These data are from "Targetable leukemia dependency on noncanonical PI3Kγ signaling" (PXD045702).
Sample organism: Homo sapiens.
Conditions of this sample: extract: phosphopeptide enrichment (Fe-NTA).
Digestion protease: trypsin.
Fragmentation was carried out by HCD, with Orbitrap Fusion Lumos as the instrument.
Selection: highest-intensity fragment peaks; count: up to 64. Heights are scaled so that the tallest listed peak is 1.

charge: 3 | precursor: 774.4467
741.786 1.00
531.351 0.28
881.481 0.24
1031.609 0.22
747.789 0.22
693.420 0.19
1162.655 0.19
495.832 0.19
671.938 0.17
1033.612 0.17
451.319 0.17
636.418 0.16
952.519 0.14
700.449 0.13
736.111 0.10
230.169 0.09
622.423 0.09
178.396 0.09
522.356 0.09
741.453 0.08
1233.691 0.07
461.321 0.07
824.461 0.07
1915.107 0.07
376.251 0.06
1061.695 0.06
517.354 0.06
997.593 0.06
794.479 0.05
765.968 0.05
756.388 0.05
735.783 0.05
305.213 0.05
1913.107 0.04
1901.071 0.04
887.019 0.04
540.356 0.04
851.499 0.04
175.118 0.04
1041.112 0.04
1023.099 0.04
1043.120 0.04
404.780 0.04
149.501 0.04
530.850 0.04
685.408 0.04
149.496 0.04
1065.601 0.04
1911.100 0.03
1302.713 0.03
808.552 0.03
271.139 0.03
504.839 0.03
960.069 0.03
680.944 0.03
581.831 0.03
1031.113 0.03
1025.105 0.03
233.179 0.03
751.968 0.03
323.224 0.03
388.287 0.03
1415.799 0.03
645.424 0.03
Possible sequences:
1) [+304.2071]-AK[+304.2071]LS[+79.9663]APLAGMGNAK[+304.2071]	very high
Modifications: a TMTpro tag on the N-terminus, a TMTpro tag on K2, phosphorylation on S4 and a TMTpro tag on K14; Error: +1.0 ppm; Share of listed intensity explained: 64%; Bonds covered: 12 of 13; Observed mass: 2320.318 Da; Order not shown by the fragments: G11-N12
Identified fragments: [(305.213, "intact tag"), (376.251, "b1"), (404.780, "b2²⁺"), (451.319, "y1"), (461.321, "b3²⁺"), (495.832, "b4-H3PO4²⁺"), (522.356, "y2"), (531.351, "b5-H3PO4²⁺"), (581.831, "y9²⁺"), (636.418, "b7-H3PO4²⁺"), (671.938, "b8-H3PO4²⁺"), (685.408, "b7²⁺"), (693.420, "y4"), (700.449, "b9-H3PO4²⁺"), (741.786, "precursor-H3PO4³⁺"), (765.968, "b10-H3PO4²⁺"), (794.479, "b11-H3PO4²⁺"), (808.552, "b2"), (824.461, "y5"), (851.499, "b12-H3PO4²⁺"), (881.481, "y6"), (887.019, "b13-H3PO4²⁺"), (952.519, "y7"), (1061.695, "b5-H3PO4"), (1065.601, "y8"), (1162.655, "y9"), (1233.691, "y10"), (1302.713, "y11-H3PO4"), (1415.799, "y12-H3PO4")]